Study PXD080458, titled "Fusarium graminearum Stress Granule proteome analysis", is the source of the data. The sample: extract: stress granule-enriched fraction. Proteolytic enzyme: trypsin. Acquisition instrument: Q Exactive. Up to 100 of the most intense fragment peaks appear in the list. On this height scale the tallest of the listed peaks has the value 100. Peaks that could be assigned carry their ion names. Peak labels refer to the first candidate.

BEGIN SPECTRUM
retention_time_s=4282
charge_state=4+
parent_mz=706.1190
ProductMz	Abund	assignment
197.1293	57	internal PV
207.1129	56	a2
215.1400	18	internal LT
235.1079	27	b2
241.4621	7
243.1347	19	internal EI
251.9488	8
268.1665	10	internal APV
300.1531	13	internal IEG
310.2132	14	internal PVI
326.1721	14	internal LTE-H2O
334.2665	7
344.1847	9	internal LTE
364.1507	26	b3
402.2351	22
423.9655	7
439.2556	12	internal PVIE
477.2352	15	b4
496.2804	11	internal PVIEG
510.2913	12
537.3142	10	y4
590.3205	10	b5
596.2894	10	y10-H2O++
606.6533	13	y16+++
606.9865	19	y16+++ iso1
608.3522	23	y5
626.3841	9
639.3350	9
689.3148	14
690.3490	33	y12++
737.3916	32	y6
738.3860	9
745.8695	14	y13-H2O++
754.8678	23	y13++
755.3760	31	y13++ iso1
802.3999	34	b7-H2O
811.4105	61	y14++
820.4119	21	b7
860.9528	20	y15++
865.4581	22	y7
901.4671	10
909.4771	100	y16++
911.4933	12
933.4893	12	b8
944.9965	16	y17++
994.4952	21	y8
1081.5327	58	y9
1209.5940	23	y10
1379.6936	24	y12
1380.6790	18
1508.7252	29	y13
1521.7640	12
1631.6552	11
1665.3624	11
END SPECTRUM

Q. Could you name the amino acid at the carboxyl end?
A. K, that is, lysine.

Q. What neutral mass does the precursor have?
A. The value is 2820.447 Da, the product of (m/z − 1.00728) and 4.

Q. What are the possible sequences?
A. AYEILTELAPVIEGLQSEQEAAYRK
Posterior probability: 0.99

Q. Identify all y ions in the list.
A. y4, y5, y6, y7, y8, y9, y10, y12, y13, y14, y15, y16 and y17.